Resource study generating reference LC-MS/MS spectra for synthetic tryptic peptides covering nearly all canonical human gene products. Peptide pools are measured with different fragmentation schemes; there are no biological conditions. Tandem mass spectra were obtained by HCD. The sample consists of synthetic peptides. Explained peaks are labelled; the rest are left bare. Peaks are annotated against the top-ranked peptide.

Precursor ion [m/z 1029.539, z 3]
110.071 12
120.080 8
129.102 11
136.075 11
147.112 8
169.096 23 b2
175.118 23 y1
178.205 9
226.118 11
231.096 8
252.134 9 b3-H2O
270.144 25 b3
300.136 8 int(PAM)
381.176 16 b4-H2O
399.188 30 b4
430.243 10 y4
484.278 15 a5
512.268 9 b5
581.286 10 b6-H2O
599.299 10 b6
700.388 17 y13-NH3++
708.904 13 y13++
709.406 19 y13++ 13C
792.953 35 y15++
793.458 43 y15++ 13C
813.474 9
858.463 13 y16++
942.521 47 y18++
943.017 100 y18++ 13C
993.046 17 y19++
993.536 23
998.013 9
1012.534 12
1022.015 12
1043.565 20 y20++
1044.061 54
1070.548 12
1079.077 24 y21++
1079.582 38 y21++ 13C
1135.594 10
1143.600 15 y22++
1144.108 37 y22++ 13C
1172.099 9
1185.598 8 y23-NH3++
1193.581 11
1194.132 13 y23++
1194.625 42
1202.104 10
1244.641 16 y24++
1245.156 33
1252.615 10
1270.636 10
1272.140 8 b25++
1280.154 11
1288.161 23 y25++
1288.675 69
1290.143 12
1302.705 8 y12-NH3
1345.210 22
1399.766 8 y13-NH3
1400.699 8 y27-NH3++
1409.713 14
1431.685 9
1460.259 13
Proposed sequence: PATELSTTEATTPAMPAPPLQPRALNPASR [high, 99%]
Elemental formula: C133H220N38O44S | Matched intensity: 59% | Bonds covered: 17 of 29 | Neutral mass: 3085.595 Da | Order not shown by the fragments: P1-A2, P13-A14, P16-A17, P18-L25, P27-S29